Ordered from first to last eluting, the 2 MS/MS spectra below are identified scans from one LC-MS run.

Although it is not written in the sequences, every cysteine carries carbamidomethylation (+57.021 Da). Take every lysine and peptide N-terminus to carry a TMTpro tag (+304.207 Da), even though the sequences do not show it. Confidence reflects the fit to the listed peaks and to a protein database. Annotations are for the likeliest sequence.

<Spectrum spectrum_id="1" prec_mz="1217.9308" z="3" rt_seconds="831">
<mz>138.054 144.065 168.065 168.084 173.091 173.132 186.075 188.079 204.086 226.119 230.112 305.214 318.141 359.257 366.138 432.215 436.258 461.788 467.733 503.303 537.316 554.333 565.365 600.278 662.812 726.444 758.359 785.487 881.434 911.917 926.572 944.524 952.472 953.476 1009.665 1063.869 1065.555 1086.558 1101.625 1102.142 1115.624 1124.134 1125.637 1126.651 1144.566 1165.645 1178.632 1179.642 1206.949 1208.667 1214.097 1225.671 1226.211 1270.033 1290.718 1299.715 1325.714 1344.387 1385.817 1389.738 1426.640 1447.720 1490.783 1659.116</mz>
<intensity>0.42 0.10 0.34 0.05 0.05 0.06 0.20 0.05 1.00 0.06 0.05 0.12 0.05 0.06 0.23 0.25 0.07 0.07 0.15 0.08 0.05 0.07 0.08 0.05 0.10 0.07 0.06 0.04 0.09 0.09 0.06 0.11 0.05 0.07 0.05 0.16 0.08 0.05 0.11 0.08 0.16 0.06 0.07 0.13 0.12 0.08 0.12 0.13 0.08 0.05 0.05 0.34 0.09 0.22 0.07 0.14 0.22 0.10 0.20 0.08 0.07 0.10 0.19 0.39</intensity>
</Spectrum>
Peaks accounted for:
- y2, 565.37
- y5²⁺, 461.79
- b1, 436.26
- b5, 881.43
- b6, 952.47
- b7, 1065.56
- b8, 1178.63
- b9, 1325.71
- ox HexNAc fragment, 138.05
- ox HexNAc fragment, 144.07
- ox HexNAc-2H2O, 168.07
- ox HexNAc-H2O, 186.08
- ox HexNAc, 204.09
- ox HexHexNAc, 366.14
- Y0²⁺, 1124.13
- Y1²⁺, 1225.67
- internal TQ, 230.11
- intact tag, 305.21
- b8 M+1, 1179.64
Putative peptide: MTQESALIFPFLNK plus an N-glycan near 1404 Da; its composition is open, taking the precursor as the M+1 isotope peak, probability 90%

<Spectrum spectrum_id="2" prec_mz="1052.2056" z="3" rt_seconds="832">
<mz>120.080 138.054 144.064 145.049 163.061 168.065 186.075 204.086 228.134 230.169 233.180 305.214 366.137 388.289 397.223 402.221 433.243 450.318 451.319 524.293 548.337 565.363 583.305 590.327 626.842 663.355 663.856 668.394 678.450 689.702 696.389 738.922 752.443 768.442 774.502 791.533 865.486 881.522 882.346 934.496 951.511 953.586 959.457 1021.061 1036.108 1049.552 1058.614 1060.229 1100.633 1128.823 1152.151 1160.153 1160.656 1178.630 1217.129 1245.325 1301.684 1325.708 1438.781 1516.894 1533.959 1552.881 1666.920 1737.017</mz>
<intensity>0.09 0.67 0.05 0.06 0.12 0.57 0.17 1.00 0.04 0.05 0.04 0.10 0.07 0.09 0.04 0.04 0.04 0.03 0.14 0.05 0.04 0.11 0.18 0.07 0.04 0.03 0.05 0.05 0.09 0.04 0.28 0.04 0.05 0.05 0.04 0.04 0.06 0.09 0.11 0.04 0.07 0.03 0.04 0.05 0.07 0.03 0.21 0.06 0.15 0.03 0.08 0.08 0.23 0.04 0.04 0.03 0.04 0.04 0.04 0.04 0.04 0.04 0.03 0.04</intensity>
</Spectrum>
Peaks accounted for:
- y1, 451.32
- y2, 565.36
- y3, 678.45
- y4, 791.53
- b2, 583.31
- b3, 696.39
- b6, 951.51
- b8, 1178.63
- b9, 1325.71
- b10, 1438.78
- y2-NH3, 548.34
- y4-NH3, 774.50
- y11-NH3, 1516.89
- a3, 668.39
- ox HexNAc fragment, 138.05
- ox HexNAc fragment, 144.06
- ox HexNAc-2H2O, 168.07
- ox HexNAc-H2O, 186.08
- ox HexNAc, 204.09
- ox HexHexNAc, 366.14
- Y0²⁺, 1058.61
- Y1²⁺, 1160.15
- internal IN, 228.13
- immonium F, 120.08
- intact tag, 305.21
Putative peptide: YDLPASINFILNK, glycosylated (about 1038 Da of glycan, composition uncertain), probability 90%

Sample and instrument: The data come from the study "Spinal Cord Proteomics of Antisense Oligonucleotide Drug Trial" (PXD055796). The analysed material came from Homo sapiens. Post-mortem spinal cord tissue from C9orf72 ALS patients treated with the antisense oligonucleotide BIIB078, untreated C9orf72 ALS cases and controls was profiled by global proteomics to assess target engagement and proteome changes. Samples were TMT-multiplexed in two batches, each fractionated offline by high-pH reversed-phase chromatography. Recorded for this sample: run type: fraction series; material: spinal cord tissue; extract: high-pH reversed-phase peptide fraction; fraction: 28. The peptides come from proteins digested with trypsin. The instrument in this experiment was Orbitrap Astral; ions were fragmented by HCD.